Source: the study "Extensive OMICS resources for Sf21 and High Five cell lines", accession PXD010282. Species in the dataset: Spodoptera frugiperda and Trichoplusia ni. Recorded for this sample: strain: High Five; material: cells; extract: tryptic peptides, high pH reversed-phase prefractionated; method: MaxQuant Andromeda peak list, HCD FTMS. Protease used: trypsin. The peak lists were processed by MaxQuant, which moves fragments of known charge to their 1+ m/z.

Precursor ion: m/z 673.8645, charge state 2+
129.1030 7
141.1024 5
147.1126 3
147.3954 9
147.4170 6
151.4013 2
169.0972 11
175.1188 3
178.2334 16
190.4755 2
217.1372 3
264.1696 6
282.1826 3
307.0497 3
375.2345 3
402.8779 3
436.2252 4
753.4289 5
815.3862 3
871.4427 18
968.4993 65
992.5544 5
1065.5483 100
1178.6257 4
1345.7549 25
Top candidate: APLPPPTWSQPR
Conf.: 0.90
Mods: none
Molecular formula: C63H95N17O16
Calculated mass: 1345.7143 Da
Precursor mass error: +0.1 ppm
Share of listed intensity explained: 70%
Protein: Carboxylic ester hydrolase (LOC113492797, A0A7E5VDC0)
Position in protein: 65-76
Measured neutral mass: 1345.714 Da
What each peak is: a2 (141.1024), b2 (169.0972), y1 (175.1188), b3-H2O (264.1696), b3 (282.1826), y7++ (436.2252), y7 (871.4427), y8 (968.4993), y9 (1065.5483), y10 (1178.6257)